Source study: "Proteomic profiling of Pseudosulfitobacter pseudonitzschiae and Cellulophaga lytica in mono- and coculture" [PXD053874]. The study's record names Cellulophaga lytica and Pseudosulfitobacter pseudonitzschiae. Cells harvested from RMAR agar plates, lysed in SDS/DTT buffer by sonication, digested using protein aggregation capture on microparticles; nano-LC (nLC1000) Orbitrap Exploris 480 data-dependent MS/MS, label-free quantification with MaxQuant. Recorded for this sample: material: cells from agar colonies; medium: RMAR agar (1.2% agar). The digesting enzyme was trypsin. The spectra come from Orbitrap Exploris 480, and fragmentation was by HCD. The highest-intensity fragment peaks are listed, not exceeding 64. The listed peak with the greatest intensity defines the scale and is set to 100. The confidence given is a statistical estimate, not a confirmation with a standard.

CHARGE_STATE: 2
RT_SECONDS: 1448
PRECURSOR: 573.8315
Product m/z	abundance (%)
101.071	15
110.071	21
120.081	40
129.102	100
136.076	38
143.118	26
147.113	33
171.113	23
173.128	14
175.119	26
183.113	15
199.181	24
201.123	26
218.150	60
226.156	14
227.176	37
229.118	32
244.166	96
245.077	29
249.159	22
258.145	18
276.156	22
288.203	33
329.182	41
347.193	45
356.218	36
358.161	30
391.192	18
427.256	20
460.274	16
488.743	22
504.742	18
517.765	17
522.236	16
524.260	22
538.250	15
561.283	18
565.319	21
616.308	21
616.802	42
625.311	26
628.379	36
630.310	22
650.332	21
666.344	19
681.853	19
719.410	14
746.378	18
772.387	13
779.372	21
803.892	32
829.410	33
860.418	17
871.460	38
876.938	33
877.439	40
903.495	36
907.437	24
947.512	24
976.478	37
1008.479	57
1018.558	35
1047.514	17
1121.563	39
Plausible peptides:
#1 KAEVNFTLPK [confident]
Molecular formula: C53H87N13O15 | Precursor error: +3.5 ppm | Share of listed intensity explained: 25% | Bond coverage: 6 of 9 | From protein: Double-transmembrane region domain protein (Celly_2742, F0RAY2) | Taxon: Cellulophaga lytica
Assigned peaks: 120.081: immonium F | 129.102: y1-H2O | 147.113: y1 | 183.113: b2-NH3 | 226.156: y2-H2O | 244.166: y2 | 329.182: b3 | 565.319: precursor-NH3^2+ | 719.410: y6 | 903.495: b8 | 947.512: y8 | 1018.558: y9